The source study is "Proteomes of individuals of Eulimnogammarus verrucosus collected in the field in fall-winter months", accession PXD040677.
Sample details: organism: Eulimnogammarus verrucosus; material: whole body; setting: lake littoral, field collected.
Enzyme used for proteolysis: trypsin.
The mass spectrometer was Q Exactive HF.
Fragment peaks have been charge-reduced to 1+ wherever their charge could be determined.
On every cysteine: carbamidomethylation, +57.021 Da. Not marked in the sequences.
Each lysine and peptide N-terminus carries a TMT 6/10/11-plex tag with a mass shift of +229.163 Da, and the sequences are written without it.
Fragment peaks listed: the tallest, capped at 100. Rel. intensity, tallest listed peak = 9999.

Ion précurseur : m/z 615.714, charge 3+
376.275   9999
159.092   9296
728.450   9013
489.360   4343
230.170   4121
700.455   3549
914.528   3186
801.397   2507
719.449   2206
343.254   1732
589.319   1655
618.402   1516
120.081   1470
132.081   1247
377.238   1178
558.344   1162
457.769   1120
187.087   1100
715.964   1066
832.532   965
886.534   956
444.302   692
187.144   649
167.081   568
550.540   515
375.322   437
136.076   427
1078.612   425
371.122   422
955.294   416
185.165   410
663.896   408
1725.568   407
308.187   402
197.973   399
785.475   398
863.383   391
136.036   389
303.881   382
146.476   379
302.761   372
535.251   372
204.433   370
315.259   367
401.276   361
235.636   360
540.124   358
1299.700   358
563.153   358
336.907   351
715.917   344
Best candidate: LTNGIWVLTELK
Chance of being right: 0.99
Not ruled out: n/a
PTMs: only the fixed ones
Intensity explained: 70%
Cleavages seen: 10 of 11
Measured neutral mass: 1844.120 Da
Peak labels: y1 376.275, y2 489.360, y3 618.402, y4 719.449, y5 832.532, b1 343.254, b2 444.302, b3 558.344, b5 728.450, b6 914.528, a1 315.259, a5 700.455, a6 886.534, imm. W 159.092, whole tag 230.170